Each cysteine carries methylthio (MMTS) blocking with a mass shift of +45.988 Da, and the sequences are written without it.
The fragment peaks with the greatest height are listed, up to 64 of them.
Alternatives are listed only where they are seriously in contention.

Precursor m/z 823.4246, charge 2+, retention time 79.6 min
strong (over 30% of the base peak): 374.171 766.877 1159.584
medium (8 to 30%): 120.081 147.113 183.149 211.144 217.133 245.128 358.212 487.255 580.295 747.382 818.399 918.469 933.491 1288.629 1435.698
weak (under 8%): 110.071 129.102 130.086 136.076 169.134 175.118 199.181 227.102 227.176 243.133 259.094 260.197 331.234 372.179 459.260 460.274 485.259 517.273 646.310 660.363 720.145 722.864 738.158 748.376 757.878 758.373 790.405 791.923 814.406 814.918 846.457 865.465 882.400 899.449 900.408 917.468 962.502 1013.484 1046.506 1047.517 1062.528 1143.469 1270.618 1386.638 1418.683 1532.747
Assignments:
imm F: 120.081
y1-H2O+: 129.102
y1-NH3+: 130.086
y1+: 147.113
a2+: 183.149
b2+: 211.144
internal PF-CO: 217.133
internal EP: 227.102
internal PF: 245.128
internal EE: 259.094
y2+: 260.197
y3+: 331.234
b3+: 358.212
internal PFE: 374.171
a4+: 459.260
y4+: 460.274
b4+: 487.255
y11++: 580.295
y6+: 660.363
y7+: 747.382
y14-H2O++: 757.878
y14-H2O++ M+1: 758.373
y14++: 766.877
parent-H2O++: 814.406
y8+: 846.457
b8+: 899.449
y9+: 933.491
y10+: 1062.528
y11+: 1159.584
y12-H2O+: 1270.618
y12+: 1288.629
b13+: 1386.638
y13+: 1435.698
y14+: 1532.747
Assignment: IPFEPESVSAEEALK
Chance of being right: 99%
Mods: none; Calculated mass: 1644.8247 Da; Share of listed intensity explained: 78%; Cleavages seen: 13 of 14; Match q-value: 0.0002; Source protein: Elongator complex protein 1 (Ikbkap, A6KDR4); Position in protein: 753-767; Organism: Rattus norvegicus; Neutral mass: 1644.835 Da

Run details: Source organism: Rattus norvegicus. Experimental condition: strain: BXH6 recombinant inbred; material: liver; genotype: Tuft1 nonsense mutant. The proteins had been digested by trypsin. MS instrument: Orbitrap Exploris 480 | fragmentation: HCD.